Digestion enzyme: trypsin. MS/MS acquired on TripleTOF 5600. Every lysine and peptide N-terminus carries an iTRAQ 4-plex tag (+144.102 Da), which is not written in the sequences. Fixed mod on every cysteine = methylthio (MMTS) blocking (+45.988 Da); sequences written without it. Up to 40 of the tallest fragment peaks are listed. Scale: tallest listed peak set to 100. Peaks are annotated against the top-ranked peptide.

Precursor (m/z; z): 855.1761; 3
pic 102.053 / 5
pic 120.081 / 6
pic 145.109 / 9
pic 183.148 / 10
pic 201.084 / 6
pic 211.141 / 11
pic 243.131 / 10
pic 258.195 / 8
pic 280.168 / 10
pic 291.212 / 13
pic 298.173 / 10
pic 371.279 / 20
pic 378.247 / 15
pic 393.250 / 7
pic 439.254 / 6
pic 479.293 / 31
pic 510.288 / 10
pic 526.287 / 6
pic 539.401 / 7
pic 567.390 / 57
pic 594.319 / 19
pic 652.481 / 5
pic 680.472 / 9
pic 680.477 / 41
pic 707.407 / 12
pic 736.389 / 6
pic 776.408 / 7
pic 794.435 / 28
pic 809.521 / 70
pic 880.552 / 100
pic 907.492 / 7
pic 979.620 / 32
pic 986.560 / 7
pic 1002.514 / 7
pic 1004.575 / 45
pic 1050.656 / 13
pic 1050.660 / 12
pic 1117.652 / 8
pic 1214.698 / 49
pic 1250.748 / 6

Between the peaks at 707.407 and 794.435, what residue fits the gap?
The interval measures 87.028 and matches serine (S), residue mass 87.032.

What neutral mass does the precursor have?
With 1.00728 as the proton mass, (m/z − 1.00728) × 3 = 2562.506 Da.

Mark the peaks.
{"y1 +K": 291.212, "y2 +S": 378.247, "y3 +T": 479.293, "y4 +D": 594.319, "y5 +I": 707.407, "y6 +S": 794.435, "y8 +PI": 1004.575, "y9 +L": 1117.652, "y10 +P": 1214.698, "b1 +L": 258.195, "b2 +L": 371.279, "b4 +PV": 567.390, "b5 +L": 680.477, "b6 +E": 809.521, "b7 +A": 880.552, "b8 +V": 979.620, "b9 +A": 1050.660, "b11 +AE": 1250.748, "y8-H2O": 986.560, "a4": 539.401, "a5": 652.481, "internal LP-CO": 183.148, "internal LP": 211.141, "internal LE": 243.131, "internal PIS": 298.173, "internal PVLE": 439.254, "internal PVLEA": 510.288, "internal PISID": 526.287, "imm. E": 102.053, "whole tag": 145.109}

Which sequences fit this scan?
- LLPVLEAVAAEVPLPISIDTSK | 99%